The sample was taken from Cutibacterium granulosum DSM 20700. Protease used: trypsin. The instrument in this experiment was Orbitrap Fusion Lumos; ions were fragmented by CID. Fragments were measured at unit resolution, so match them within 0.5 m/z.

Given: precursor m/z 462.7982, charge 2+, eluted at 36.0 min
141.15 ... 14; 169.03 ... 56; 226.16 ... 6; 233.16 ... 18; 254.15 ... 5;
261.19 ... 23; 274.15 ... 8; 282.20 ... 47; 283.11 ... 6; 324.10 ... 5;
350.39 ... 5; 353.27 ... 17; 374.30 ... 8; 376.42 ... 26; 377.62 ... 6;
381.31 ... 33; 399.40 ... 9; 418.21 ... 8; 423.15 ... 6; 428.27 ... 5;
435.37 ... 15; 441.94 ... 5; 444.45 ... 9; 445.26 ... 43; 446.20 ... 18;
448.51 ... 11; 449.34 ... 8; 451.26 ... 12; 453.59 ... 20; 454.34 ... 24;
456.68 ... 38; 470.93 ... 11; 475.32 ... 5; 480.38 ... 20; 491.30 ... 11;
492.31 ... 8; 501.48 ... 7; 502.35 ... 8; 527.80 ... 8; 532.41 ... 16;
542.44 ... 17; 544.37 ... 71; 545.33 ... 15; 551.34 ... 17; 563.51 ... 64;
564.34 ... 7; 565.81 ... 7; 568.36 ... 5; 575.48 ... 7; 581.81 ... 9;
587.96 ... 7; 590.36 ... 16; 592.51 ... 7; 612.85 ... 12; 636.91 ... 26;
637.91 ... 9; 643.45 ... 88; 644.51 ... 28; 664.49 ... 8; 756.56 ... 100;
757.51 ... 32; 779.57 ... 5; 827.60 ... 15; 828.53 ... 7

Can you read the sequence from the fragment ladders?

Precursor m/z 462.7982, charge 2+, neutral mass 923.582 Da.

y series read C-terminus first; origin at water plus a proton (19.018):
y2 261.19: +242.17 = a gap (could be E + L/I, or K/Q + N, in either order)
y3 374.30: +113.11 = L/I
y4 445.26: +70.96 = A
y5 544.37: +99.11 = V
y6 643.45: +99.08 = V
y7 756.56: +113.11 = L/I
y8 827.60: +71.04 = A
Going from the last y ion to the whole peptide (MH+): 96.99 = P

Stepping through the b ions from the N-terminus, beginning from a proton (1.007):
b2 169.03: +168.02 = a gap (could be A + P, in either order)
b3 282.20: +113.17 = L/I
b4 381.31: +99.11 = V
b5 480.38: +99.07 = V
b6 551.34: +70.96 = A
b7 664.49: +113.15 = L/I
From the end of the b ladder to the whole peptide (MH+, less water): 242.09 = a gap (could be E + L/I, or K/Q + N, in either order)

Result: PALVVAL<242.17>, incomplete where a mass is shown. Each L may be isoleucine.

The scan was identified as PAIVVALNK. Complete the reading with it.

The gap of 242.17 is NK, calculated 242.138.
Its calculated mass is 923.580 Da, and the precursor gives 923.582.

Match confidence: very high, 99%
Peak assignments: 756.56 = y7, 643.45 = y6, 544.37 = y5, 169.03 = b2, 282.20 = b3, 445.26 = y4, 381.31 = b4, 757.51 = y7 isotope, 644.51 = y6 isotope, 261.19 = y2, 480.38 = b5, 446.20 = y4 isotope, 353.27 = a4, 551.34 = b6, 827.60 = y8, 545.33 = y5 isotope, 141.15 = a2, 374.30 = y3, 664.49 = b7, 828.53 = y8 isotope, 254.15 = a3, 428.27 = y4-NH3